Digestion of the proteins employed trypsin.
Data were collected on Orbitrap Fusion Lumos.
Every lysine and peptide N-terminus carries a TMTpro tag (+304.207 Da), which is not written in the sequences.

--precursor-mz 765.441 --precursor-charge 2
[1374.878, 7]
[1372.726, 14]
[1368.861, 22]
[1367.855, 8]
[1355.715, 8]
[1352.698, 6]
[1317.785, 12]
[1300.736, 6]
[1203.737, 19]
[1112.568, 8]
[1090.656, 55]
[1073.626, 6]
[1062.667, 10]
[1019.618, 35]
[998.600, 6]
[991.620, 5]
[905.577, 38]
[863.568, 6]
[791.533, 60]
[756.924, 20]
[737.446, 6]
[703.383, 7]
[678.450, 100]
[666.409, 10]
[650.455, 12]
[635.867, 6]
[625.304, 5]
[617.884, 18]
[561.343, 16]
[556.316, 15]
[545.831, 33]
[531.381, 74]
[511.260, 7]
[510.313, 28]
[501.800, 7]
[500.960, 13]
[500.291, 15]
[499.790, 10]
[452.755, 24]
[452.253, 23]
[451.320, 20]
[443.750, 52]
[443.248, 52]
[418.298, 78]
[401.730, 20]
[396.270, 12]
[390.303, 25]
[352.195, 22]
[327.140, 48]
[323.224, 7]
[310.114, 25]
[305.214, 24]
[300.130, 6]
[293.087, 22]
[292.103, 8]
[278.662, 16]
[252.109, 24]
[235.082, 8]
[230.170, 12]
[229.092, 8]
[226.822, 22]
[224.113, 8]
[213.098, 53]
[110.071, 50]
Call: ILFLNNAINHG - 99%
Formula: C64[13C]7H113N17[15N]2O18 | Calculated monoisotopic mass: 1528.8687 Da | Bond coverage: 9 of 10 | Order not shown by the fragments: H10-G11
Explained peaks:
y2 213.098
y3 327.140
y5 511.260
y6 625.304
b1 418.298
b2 531.381
b3 678.450
b4 791.533
b5 905.577
b6 1019.618
b7 1090.656
b8 1203.737
b9 1317.785
y3-NH3 310.114
b7-NH3 1073.626
a1 390.303
a3 650.455
a6 991.620
a7 1062.667
p-NH3++ 756.924
internal NH-CO 224.113
internal NN 229.092
internal NH 252.109
internal NNA 300.130
H immonium 110.071
tag ion 305.214